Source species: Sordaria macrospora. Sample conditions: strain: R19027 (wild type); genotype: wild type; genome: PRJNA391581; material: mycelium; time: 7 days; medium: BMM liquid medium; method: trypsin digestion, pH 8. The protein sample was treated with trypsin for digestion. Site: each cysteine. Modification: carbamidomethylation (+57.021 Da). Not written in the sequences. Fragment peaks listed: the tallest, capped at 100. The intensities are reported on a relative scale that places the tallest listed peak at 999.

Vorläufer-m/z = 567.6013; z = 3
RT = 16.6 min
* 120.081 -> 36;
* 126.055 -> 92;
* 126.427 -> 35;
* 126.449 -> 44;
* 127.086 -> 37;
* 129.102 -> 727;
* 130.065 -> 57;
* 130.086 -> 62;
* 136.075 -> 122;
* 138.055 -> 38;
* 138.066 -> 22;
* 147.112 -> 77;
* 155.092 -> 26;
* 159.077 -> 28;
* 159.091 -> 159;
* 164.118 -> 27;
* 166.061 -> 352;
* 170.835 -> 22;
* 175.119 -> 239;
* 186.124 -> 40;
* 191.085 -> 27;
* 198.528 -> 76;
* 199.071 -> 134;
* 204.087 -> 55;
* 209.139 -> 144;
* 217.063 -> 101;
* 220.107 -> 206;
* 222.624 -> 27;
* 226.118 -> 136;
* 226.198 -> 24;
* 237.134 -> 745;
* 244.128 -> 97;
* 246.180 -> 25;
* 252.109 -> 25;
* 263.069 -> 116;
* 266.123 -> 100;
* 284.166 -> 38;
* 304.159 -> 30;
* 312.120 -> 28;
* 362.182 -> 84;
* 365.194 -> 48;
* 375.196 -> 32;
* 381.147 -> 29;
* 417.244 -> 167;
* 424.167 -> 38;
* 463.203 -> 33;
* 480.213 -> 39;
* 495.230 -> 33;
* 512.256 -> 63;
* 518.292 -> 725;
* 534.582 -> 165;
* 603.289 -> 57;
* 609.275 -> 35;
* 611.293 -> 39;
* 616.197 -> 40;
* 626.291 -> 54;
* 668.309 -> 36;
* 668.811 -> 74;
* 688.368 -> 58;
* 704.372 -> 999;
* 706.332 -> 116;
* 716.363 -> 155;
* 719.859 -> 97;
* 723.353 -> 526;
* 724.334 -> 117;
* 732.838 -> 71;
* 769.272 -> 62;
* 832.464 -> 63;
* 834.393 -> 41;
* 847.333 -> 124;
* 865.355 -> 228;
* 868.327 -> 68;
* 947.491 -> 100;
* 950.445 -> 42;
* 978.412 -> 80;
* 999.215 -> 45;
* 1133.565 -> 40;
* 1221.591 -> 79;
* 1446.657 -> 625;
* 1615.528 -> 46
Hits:
* M[Oxidation]DPDRFSIPNHNNK (prob. 0.99)
Modifications: oxidation on M1; Molecular formula: C71H109N23O24S; Monoisotopic mass: 1699.7737 Da; Precursor error: +4.9 ppm; Neutral mass: 1699.782 Da
Interpreted peaks:
147.112 → y1
375.196 → y3
512.256 → y4
626.291 → y5
723.353 → y6
362.182 → y6^2
719.859 → y12^2
263.069 → b2
865.355 → b7
129.102 → y1-H2O
130.086 → y1-NH3
244.128 → y2-NH3
495.230 → y4-NH3
609.275 → y5-NH3
706.332 → y6-NH3
199.071 → b2-CH4SO
381.147 → b6-NH3^2
847.333 → b7-H2O
424.167 → b7-H2O^2
120.081 → Imm-F
Further peaks fit a co-eluting peptide: VHQDGSEDKWTLER/3 at m/z 567.27, with y1 175.119, b2 237.134, y2 304.159, b3 365.194, y3 417.244, y4 518.292, y5 704.372, y6 832.464, y7 947.491